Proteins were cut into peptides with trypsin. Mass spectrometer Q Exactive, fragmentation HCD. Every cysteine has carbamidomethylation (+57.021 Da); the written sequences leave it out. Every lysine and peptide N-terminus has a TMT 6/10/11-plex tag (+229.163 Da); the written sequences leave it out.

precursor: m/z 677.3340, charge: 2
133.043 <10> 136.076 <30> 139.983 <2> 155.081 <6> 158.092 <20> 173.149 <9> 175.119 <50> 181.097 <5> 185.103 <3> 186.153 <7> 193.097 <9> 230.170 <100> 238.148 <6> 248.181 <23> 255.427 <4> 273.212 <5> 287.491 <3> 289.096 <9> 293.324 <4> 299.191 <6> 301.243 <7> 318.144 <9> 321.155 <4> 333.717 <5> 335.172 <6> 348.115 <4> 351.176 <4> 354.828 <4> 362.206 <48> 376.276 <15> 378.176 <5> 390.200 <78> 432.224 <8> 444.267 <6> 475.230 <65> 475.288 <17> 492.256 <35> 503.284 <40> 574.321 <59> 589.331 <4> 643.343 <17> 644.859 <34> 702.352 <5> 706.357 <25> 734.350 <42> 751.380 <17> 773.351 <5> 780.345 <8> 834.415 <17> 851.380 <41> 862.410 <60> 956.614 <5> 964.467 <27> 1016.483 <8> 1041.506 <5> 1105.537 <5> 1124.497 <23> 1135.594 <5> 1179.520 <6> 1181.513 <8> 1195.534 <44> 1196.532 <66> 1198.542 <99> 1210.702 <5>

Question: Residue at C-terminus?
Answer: Residue: arginine (R).

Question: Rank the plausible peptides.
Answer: CIACQPGYR
P(correct): 99%
Close rivals: none close

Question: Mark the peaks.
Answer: 133.043 [imm. C(cam)], 136.076 [imm. Y], 155.081 [int. PG], 158.092 [y1-NH3], 175.119 [y1], 230.170 [intact tag], 289.096 [int. CQ], 318.144 [int. PGY], 321.155 [y2-NH3], 362.206 [a1], 378.176 [y3-NH3], 390.200 [b1], 475.230 [y4-NH3], 475.288 [a2], 492.256 [y4], 503.284 [b2], 574.321 [b3], 706.357 [a4], 734.350 [b4], 780.345 [y6], 834.415 [a5], 851.380 [y7], 862.410 [b5], 964.467 [y8], 1016.483 [b7]

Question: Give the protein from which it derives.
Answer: Latent-transforming growth factor beta-binding protein 3 (LTBP3, Q9NS15), residues 727 to 735.

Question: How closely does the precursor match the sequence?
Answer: The theoretical value, m/z 677.3339, yields a relative error of +0.2 ppm.